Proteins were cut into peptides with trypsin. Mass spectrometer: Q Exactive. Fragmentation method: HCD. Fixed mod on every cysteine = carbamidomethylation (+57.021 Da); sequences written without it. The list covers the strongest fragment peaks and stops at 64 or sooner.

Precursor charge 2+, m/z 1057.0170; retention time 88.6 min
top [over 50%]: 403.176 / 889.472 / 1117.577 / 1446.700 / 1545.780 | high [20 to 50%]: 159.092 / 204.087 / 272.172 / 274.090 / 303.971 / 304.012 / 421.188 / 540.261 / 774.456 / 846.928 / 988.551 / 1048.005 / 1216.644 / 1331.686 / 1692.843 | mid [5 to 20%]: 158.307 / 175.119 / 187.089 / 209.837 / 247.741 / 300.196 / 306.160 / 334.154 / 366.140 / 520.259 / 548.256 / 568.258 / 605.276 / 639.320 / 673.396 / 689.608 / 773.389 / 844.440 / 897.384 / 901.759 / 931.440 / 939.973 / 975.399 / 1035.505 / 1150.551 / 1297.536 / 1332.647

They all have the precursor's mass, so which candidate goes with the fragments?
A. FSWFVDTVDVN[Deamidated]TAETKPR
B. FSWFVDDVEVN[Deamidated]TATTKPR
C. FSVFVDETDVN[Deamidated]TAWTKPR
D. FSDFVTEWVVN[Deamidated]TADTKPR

The answer is B, FSWFVDDVEVN[Deamidated]TATTKPR.

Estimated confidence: 0.99
Fragment matches: 175.119 = y1, 272.172 = y2, 673.396 = y6, 774.456 = y7, 889.472 = y8, 988.551 = y9, 1117.577 = y10, 1216.644 = y11, 1331.686 = y12, 1446.700 = y13, 1545.780 = y14, 773.389 = y14++, 1692.843 = y15, 846.928 = y15++, 939.973 = y16++, 421.188 = b3, 568.258 = b4, 897.384 = b7, 931.440 = y16-NH3++, 403.176 = b3-H2O, 540.261 = a4, 1048.005 = prec-H2O++, 306.160 = int. WF-CO, 334.154 = int. WF, 520.259 = int. SWFV, 548.256 = int. WFVD, 159.092 = Imm-W